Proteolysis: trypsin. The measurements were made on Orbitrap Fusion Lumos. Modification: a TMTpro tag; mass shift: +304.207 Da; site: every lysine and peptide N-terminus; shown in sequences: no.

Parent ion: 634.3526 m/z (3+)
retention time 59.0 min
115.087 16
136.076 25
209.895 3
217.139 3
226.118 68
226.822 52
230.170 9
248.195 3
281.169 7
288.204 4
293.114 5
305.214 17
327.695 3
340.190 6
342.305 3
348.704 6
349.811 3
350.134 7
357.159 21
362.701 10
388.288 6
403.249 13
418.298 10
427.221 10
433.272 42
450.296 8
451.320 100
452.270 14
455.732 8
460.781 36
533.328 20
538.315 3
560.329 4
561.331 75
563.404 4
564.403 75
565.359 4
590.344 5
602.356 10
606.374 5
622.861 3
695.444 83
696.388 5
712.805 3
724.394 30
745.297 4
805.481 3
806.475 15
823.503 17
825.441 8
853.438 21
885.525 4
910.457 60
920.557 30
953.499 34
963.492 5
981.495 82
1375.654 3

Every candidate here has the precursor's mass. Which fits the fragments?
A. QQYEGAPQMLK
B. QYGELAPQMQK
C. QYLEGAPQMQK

Choice A, QQYEGAPQMLK.

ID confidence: confident
Labelled peaks: y1 (451.320), y3 (695.444), b6 (981.495), y2 (564.403), b2 (561.331), internal PQ (226.118), b5 (910.457), b1 (433.272), y5^2+ (460.781), a6 (953.499), y5 (920.557), b3 (724.394), imm(Y) (136.076), b4 (853.438), internal PQM (357.159), y4 (823.503), whole tag (305.214), y4-NH3 (806.475), y5-NH3^2+ (452.270), a4 (825.441), internal YEG (350.134), internal YE (293.114), b6-H2O (963.492)